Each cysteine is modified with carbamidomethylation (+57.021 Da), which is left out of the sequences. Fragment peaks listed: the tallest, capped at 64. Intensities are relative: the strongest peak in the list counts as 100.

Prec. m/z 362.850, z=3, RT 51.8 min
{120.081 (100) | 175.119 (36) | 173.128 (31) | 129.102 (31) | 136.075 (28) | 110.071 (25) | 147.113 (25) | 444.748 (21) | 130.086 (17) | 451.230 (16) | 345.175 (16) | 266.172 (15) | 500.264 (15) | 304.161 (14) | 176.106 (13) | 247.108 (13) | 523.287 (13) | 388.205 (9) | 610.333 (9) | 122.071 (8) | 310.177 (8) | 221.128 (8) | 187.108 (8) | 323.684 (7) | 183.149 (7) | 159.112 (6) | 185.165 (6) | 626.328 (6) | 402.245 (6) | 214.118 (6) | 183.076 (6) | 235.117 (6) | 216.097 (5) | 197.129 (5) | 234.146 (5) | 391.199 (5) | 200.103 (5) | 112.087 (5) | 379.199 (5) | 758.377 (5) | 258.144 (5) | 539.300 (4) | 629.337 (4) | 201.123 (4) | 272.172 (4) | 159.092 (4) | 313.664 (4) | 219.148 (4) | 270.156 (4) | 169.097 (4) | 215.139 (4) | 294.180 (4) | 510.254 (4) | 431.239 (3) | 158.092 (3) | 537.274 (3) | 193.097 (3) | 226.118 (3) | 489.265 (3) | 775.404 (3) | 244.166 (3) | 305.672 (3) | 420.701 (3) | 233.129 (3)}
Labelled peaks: 175.119 y1 +R | 402.245 y3 +NL | 539.300 y4 +H | 270.156 y4^2 | 305.672 y5^2 +A | 420.701 y7^2 +DD | 158.092 y1-NH3 | 219.148 a2 | 110.071 H immonium | 112.087 R-NH3 immonium | 120.081 F immonium
First choice: FVDDAHNLR 0.99
PTMs: none; Elemental formula: C47H71N15O15; Bond coverage: 5 of 8; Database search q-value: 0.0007; Residues whose order the peaks leave open: F1-V2, N7-L8

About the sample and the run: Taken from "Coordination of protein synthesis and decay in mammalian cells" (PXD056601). Organism: Mus musculus. Protease: trypsin. The mass spectrometer used was Orbitrap Exploris 480, with HCD as the fragmentation method.